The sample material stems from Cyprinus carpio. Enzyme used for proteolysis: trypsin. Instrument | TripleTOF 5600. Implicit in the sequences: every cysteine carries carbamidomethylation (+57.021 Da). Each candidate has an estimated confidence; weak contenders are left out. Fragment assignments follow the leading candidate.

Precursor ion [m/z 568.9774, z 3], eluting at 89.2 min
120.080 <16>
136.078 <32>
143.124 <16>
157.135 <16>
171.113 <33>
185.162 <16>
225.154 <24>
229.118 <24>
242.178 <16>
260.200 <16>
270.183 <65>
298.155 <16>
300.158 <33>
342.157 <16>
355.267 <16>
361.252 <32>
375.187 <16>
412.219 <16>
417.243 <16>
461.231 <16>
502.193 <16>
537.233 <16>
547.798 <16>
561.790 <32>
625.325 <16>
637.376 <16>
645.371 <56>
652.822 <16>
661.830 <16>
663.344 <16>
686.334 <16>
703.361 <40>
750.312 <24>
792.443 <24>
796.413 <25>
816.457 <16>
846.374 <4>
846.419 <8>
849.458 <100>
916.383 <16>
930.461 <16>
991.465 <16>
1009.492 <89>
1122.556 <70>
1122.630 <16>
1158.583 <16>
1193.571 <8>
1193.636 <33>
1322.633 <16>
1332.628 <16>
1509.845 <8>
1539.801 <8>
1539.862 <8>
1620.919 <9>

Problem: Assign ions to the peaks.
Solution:
mz,ion
260.200,y2+
645.371,y5+
792.443,y6+
849.458,y7+
1009.492,y8+
1122.556,y9+
561.790,y9++
1193.636,y10+
1322.633,y11+
661.830,y11++
796.413,y14++
171.113,b2+
991.465,y8-H2O+
652.822,y11-H2O++
229.118,internal-VE
270.183,internal-GLV
342.157,internal-GFH
120.080,imm(F)

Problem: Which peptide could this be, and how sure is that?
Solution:
* IGLVEALCGFHFTLK [0.99]